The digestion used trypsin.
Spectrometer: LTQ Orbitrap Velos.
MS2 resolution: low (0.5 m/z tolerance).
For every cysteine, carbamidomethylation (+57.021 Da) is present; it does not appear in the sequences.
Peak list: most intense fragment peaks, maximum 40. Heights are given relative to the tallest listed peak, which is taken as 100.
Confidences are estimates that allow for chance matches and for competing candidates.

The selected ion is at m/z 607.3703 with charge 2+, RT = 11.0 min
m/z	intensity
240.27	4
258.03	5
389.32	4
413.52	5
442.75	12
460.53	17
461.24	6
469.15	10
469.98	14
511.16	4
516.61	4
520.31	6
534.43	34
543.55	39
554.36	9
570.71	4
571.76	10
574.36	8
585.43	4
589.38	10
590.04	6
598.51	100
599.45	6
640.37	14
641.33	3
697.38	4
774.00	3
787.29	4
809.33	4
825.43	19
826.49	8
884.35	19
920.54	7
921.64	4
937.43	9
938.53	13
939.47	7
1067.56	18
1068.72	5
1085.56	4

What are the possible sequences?
LLRQEGKLEK
Probability: 98%
Alternatives: none

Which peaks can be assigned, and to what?
y_2-H2O at 258.03 | y_3 at 389.32 | b_8 2+ at 469.98 | b_4 at 511.16 | b_9 2+ at 534.43 | y_5 at 574.36 | precursor-H2O 2+ at 598.51 | b_5 at 640.37 | b_5 13C at 641.33 | b_6 at 697.38 | b_7 at 825.43 | b_7 13C at 826.49 | b_8-H2O at 920.54 | b_8 at 938.53 | b_8 13C at 939.47 | b_9 at 1067.56 | b_9 13C at 1068.72

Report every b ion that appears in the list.
b4, b5, b6, b7, b8 and b9.

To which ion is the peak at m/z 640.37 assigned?
The m/z 640.37 peak is b_5, meaning the first 5 residues (LLRQE), charge 1+.